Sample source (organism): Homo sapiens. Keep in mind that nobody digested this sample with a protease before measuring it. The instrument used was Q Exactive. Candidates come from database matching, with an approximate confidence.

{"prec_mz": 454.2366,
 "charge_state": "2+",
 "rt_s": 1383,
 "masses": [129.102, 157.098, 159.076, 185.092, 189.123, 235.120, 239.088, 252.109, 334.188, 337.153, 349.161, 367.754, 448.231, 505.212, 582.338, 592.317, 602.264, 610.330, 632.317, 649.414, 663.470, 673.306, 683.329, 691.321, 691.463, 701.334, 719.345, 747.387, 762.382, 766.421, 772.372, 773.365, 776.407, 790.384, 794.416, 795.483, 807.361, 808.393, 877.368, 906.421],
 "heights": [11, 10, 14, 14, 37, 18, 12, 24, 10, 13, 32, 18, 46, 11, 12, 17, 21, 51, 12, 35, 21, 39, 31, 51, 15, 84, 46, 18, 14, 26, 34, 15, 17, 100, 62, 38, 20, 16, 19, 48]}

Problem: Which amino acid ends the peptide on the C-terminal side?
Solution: Residue: valine (V).

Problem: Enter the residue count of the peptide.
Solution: 9 residues.

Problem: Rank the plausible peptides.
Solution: VPHNPSSAV
Chance of being right: 0.99
Next best: none close

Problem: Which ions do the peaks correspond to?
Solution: y2 = 189.123, y8 = 808.393, b3 = 334.188, b4 = 448.231, b6 = 632.317, b7 = 719.345, b8 = 790.384, b7-18 = 701.334, b8-18 = 772.372, b8-17 = 773.365, internal PHN = 349.161

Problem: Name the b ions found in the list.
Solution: b3, b4, b6, b7 and b8.

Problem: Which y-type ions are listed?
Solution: y2 and y8.

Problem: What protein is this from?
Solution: Hyccin (HYCC1, Q9BYI3), residues 462 to 470.